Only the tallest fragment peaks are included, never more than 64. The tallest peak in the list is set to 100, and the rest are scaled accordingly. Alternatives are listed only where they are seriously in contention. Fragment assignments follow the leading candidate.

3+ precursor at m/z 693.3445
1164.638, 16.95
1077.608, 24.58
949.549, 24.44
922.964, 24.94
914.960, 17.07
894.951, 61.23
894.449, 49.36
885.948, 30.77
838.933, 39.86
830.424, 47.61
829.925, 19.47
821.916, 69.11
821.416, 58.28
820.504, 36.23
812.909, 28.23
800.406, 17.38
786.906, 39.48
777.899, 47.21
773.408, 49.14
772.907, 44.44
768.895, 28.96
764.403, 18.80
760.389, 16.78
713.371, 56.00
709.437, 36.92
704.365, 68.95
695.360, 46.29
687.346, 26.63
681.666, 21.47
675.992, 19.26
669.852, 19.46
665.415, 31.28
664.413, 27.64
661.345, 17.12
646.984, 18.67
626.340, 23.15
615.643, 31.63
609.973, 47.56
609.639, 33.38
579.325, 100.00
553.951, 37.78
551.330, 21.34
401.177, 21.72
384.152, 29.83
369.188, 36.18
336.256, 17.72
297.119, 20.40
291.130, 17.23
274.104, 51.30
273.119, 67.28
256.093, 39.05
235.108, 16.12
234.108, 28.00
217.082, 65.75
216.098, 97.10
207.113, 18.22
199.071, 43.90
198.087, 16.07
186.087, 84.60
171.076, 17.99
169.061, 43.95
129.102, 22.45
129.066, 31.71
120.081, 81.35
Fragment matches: y(2) +QS at 234.108, y(3) +G at 291.130, b(3) +[Gln->pyro-Glu]-QTR at 369.188, b(5) +PI at 579.325, b(7) +LK at 820.504, b(8) +E at 949.549, b(9) +Q at 1077.608, b(10) +S at 1164.638, b(11)++ +S at 626.340, b(12)++ +S at 669.852, b(13)++ +S at 713.371, b(14)++ +F at 786.906, b(15)++ +S at 830.424, b(16)++ +Q at 894.449, b(17)++ +G at 922.964, y(2)-H2O at 216.098, y(2)-NH3 at 217.082, y(3)-H2O at 273.119, y(3)-NH3 at 274.104, y(4)-H2O at 401.177, b(12)-NH3++ at 661.345, b(13)-H2O++ at 704.365, b(14)-H2O++ at 777.899, b(15)-H2O++ at 821.416, a(5) at 551.330, prec-H2O+++ at 687.346, int QG at 186.087, int SF-CO at 207.113, int SF at 235.108, imm F at 120.081, b(15)-H2O++ isotope at 821.916, b(16)++ isotope at 894.951
Proposed peptide: [Gln->pyro-Glu]-QTRPILKEQSSSSFSQGQS (very high, 99%)
Modified residues: cyclisation to pyroglutamate on the N-terminus | Mass error: +2.0 ppm | Matched intensity: 60% | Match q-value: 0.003 | Source protein: Keratin, type I cytoskeletal 16 (KRT16, P08779) | Residues: 454-472 | Organism: Homo sapiens | Neutral mass: 2077.012 Da | Residues whose order the peaks leave open: Q1-R3, P4-I5, L6-K7, Q18-S19

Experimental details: This sample is of Homo sapiens origin. The experiment did not involve protease digestion of the sample. Tandem mass spectra were obtained on Orbitrap Fusion Lumos by means of HCD fragmentation.